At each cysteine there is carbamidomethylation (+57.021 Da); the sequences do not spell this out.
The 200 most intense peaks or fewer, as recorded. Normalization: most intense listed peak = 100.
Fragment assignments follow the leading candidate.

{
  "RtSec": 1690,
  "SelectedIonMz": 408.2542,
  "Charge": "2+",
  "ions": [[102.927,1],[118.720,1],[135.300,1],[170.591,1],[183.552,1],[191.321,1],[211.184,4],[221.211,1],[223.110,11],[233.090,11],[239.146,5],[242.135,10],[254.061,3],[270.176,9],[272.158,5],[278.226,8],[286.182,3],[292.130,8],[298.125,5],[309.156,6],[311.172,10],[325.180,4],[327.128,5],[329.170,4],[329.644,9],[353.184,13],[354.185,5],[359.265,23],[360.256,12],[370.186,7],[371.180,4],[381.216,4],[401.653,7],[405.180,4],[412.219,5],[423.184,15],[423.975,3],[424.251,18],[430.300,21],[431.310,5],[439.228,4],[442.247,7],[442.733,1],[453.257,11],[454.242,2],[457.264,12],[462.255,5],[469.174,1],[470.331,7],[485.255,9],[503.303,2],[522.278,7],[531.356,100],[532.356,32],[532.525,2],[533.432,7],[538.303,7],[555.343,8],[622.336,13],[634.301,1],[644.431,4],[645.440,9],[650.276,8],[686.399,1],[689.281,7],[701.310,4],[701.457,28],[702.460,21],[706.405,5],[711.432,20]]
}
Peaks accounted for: 272.158 (internal GIT); 359.265 (y3); 430.300 (y4); 439.228 (b5-18); 531.356 (y5); 532.356 (y5 13C); 538.303 (b6-18); 644.431 (y6); 701.457 (y7); 702.460 (y7 13C)
Top candidate: NGITAVLK - very strong, 99%
Bond coverage: 5 of 7; Organism: Flavobacterium johnsoniae; Residues the ladder does not order: V6-K8

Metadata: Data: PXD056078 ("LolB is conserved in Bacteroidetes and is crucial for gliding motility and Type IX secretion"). Biological source: Flavobacterium johnsoniae. The digesting enzyme was trypsin. Acquired on timsTOF Pro.